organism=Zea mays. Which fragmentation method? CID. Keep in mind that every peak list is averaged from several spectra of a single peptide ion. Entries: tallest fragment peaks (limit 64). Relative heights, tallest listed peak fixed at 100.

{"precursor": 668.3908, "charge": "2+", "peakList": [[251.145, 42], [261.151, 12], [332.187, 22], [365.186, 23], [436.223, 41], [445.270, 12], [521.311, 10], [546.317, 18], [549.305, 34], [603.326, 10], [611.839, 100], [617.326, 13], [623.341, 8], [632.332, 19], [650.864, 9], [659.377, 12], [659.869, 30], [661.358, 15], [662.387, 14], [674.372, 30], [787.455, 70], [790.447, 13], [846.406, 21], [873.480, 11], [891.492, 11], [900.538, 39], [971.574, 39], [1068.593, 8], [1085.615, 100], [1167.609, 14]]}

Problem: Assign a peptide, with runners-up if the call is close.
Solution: IHNAILQTIAGGK - high, 99%

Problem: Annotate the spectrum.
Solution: 251.145 b2, 261.151 y3, 332.187 y4, 365.186 b3, 436.223 b4, 445.270 y5, 521.311 a5, 546.317 y6, 549.305 b5, 603.326 y12-NH3++, 611.839 y12++, 659.377 p-H2O++, 659.869 p-NH3++, 662.387 b6, 674.372 y7, 787.455 y8, 790.447 b7, 873.480 b8-H2O, 891.492 b8, 900.538 y9, 971.574 y10, 1068.593 y11-NH3, 1085.615 y11

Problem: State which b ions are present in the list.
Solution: b2, b3, b4, b5, b6, b7 and b8.

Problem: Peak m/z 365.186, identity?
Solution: For m/z 365.186, the assignment is b3: the first 3 residues (IHN), charge 1+.